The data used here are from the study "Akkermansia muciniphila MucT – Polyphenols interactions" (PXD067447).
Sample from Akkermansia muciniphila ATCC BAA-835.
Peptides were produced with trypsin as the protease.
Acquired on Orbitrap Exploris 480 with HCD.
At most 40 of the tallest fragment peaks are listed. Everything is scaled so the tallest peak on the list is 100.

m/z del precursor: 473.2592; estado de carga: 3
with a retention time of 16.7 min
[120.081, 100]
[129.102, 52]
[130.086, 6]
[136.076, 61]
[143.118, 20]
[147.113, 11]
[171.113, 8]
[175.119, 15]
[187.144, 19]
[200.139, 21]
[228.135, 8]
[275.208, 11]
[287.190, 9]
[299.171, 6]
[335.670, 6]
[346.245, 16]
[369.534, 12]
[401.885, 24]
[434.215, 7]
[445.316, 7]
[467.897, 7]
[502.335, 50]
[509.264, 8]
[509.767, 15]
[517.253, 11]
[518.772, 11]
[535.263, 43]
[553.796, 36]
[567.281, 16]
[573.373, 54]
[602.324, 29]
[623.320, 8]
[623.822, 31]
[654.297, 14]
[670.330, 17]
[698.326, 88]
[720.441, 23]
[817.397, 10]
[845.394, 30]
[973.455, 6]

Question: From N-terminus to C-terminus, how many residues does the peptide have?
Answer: Number of residues: 12.

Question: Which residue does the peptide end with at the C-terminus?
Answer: Lysine (K)

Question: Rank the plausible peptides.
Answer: NRYTYFAGVAKK (confident)

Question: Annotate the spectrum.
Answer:
* 120.081 = Imm-F
* 698.326 = b5
* 136.076 = Imm-Y
* 573.373 = y6
* 129.102 = y1-H2O
* 502.335 = y5
* 535.263 = b4
* 845.394 = b6
* 720.441 = y7
* 200.139 = int(AK)
* 143.118 = int(VA-CO)
* 670.330 = a5
* 346.245 = y3
* 275.208 = y2
* 147.113 = y1
* 517.253 = b4-H2O
* 817.397 = a6
* 287.190 = y6^2
* 228.135 = int(AGV)
* 171.113 = int(VA)
* 434.215 = b3
* 445.316 = y4
* 973.455 = b8
* 130.086 = y1-NH3
* 299.171 = int(AGVA)

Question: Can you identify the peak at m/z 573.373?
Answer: m/z 573.373: y6, the last 6 residues (AGVAKK), charge 1+.

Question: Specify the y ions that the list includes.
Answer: y1, y2, y3, y4, y5, y6 and y7.